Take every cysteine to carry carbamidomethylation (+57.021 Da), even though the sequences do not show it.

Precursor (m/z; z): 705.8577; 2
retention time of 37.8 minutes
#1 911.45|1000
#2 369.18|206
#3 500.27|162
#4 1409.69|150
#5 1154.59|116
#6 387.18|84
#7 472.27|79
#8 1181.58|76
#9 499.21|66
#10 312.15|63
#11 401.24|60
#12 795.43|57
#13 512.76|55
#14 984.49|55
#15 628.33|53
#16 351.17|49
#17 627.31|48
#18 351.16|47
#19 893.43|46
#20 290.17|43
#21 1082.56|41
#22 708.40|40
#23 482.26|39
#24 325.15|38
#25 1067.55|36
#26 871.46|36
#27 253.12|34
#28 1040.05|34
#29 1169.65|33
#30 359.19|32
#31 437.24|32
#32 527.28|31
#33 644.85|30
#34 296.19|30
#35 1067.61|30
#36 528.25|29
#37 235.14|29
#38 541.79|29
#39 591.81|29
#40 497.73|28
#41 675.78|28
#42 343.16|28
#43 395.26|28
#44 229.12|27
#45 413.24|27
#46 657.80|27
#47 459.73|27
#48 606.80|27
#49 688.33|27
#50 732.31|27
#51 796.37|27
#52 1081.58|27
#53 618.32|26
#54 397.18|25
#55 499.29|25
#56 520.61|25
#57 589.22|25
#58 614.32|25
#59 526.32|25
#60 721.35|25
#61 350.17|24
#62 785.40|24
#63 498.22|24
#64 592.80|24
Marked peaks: [(911.45, "y8"), (369.18, "b4-H2O"), (500.27, "b5"), (387.18, "b4"), (472.27, "a5"), (499.21, "y4"), (512.76, "y9 2+"), (893.43, "y8-H2O"), (482.26, "b5-H2O"), (359.19, "a4"), (591.81, "y11 2+"), (229.12, "b2"), (413.24, "PTLT internal"), (796.37, "y7-H2O")]
Leading candidate: EVTGLPTLTDVHE (0.70)
Neutral mass: 1409.701 Da

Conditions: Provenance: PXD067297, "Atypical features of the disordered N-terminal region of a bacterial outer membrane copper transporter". The analysed material came from Caulobacter vibrioides NA1000. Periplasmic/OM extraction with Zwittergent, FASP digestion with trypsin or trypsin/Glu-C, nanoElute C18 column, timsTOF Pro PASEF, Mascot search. The sample: strain: NA1000; medium: PYE. Proteins were proteolysed with trypsin. Data were collected on timsTOF Pro.